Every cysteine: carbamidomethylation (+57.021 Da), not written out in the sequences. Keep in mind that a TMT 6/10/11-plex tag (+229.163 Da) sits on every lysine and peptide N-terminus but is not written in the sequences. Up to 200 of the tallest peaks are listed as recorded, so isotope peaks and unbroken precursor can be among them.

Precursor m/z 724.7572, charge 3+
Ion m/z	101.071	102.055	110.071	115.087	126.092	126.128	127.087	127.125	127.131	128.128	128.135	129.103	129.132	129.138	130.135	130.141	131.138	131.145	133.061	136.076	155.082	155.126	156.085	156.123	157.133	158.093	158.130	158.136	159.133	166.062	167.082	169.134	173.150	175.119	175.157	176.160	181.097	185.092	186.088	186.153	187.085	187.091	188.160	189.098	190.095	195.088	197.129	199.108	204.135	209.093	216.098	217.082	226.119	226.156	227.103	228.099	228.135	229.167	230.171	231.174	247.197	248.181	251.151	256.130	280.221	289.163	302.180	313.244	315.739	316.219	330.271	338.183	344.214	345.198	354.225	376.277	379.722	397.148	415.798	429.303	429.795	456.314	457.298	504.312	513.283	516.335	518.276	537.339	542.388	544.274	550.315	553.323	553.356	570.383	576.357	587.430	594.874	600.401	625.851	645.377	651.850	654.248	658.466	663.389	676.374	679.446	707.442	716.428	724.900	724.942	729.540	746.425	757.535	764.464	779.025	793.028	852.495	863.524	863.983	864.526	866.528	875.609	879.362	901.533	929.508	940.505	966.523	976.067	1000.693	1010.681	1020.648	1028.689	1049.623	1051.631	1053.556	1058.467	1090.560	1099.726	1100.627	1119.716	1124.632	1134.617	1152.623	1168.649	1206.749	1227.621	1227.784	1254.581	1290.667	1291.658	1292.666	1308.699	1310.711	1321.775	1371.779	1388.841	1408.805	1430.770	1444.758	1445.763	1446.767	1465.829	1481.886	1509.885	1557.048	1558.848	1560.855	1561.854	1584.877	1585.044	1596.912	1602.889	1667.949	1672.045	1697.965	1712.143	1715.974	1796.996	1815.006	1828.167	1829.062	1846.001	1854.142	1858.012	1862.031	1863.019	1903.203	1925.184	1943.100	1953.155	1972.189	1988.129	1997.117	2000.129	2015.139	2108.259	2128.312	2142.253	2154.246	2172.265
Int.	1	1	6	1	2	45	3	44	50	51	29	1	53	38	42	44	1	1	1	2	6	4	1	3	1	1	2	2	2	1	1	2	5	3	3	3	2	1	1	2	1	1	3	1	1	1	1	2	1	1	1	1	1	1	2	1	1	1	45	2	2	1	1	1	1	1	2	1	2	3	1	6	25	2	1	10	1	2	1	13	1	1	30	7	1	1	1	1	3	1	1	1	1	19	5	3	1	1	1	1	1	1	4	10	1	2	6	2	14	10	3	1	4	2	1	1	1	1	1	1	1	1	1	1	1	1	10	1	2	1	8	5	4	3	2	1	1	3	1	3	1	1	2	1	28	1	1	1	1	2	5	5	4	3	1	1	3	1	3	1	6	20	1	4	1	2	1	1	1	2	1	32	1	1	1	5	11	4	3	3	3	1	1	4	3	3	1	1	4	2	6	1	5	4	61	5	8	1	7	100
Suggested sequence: NIIHGSDSVKSAEK [99%]
Modified residues: only the fixed ones
Calculated monoisotopic mass: 2171.2519 Da
Mass error: -1.0 ppm
Explained intensity: 70%
Cleavages seen: 13 of 13
Measured neutral mass: 2171.250 Da
Stretches of unproven order: none
Marked peaks: y_1 376.277, y_3 576.357, y_4 663.389, y_5 1020.648, y_6 1119.716, y_7 1206.749, y_8 1321.775, y_9 1408.805, y_10 1465.829, y_11 1602.889, y_12 1715.974, y_13 1829.062, b_1 344.214, b_2 457.298, b_3 570.383, b_4 707.442, b_4²⁺ 354.225, b_5 764.464, b_7 966.523, b_8 1053.556, b_9 1152.623, b_10 1509.885, b_11 1596.912, b_12 1667.949, b_13 1796.996, y_4-H2O 645.377, y_7-H2O²⁺ 594.874, y_11-H2O 1584.877, y_12-H2O 1697.965, b_3-NH3 553.356, b_8-H2O²⁺ 518.276, b_9-H2O 1134.617, a_1 316.219, a_2 429.303, a_3 542.388, a_4 679.446, a_9 1124.632, a_10 1481.886, parent 2172.265, internal HGSD 397.148, internal KSA 516.335, imm. E 102.055, imm. H 110.071, cleaved tag 230.171, reporter 126.128, reporter 127.125, reporter 127.131, reporter 128.128, reporter 128.135, reporter 129.132, reporter 129.138, reporter 130.135, reporter 130.141, reporter 131.138, reporter 131.145, cleaved tag isotope 231.174

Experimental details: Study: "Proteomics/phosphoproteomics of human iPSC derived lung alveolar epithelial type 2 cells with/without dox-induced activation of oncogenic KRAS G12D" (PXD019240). Origin (species): Homo sapiens. Recorded for this sample: strain: iPSC line with NKX2-1 GFP and SFTPC tdTomato reporters; material: iPSC-derived alveolar epithelial type 2 cells; genotype: doxycycline-inducible KRAS G12D in AAVS1; extract: whole proteome; tmt mix: doxycycline vs vehicle. Proteolysis was carried out with trypsin. Instrument | Q Exactive HF-X. Note that fragments of known charge are reported as if singly charged.